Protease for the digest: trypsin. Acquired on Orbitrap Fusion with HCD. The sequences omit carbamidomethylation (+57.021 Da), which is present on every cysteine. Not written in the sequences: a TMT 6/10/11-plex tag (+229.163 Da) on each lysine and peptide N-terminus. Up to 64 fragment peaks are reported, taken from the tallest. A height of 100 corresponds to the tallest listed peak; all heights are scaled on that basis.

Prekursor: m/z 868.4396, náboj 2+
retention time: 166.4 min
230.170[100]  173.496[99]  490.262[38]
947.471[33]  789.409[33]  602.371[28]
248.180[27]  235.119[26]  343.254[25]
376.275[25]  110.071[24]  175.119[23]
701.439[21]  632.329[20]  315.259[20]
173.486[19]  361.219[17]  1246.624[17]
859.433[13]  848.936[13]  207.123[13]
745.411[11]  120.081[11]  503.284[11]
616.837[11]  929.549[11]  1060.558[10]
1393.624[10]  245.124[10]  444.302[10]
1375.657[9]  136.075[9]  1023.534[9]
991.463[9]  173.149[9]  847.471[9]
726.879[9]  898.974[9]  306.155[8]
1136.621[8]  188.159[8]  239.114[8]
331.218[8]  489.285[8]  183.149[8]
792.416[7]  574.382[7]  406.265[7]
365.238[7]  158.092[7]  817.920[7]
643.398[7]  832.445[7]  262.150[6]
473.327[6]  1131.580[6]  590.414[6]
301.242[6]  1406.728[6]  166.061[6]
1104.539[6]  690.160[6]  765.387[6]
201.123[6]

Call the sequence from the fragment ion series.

The neutral mass of the precursor (m/z 868.4396, 2+) is 1734.865 Da.

In the y series, reading runs from the C-terminus and begins at water plus a proton (19.018):
y1 175.119: +156.101 = R
y2 262.150: +87.031 = S
y3 361.219: +99.069 = V
y4 490.262: +129.043 = E
y? 789.409: +299.147 = tentatively L/I + W, order unknown
y? 991.463: +202.054 = tentatively D + S, order unknown
y? 1104.539: +113.076 = L/I
y? 1393.624: +289.085 = tentatively C(+57.02) + E, order unknown
MH+ exceeds the last y ion by 342.25, corresponding to L/I with the terminal +229.16

b series, N-terminal residue first, counted from a proton (1.007):
b1 343.254: +342.247 = L/I with the terminal +229.16
b2 503.284: +160.030 = C(+57.02)
b3 632.329: +129.045 = E
b4 745.411: +113.082 = L/I
b5 832.445: +87.034 = S
b6 947.471: +115.026 = D
b7 1060.558: +113.087 = L/I
b8 1131.580: +71.022 = A
b9 1246.624: +115.044 = D
b10 1375.657: +129.033 = E
From the last b ion to the whole peptide (MH+ - H2O): 342.20 = unidentified residues

Peptide: ICELSDLADEVSR | calculated mass: 1734.866 Da. The mass differences alone cannot distinguish L from I.

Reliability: secure, 99%
Fragment annotation: [(230.170, "whole tag"), (490.262, "y4"), (947.471, "b6"), (789.409, "y7"), (343.254, "b1"), (175.119, "y1"), (632.329, "b3"), (315.259, "a1"), (361.219, "y3"), (1246.624, "b9"), (859.433, "precursor-H2O²⁺"), (745.411, "b4"), (503.284, "b2"), (1060.558, "b7"), (1393.624, "y12"), (245.124, "y2-NH3"), (1375.657, "b10"), (991.463, "y9"), (158.092, "y1-NH3"), (832.445, "b5"), (262.150, "y2"), (1131.580, "b8"), (1104.539, "y10")]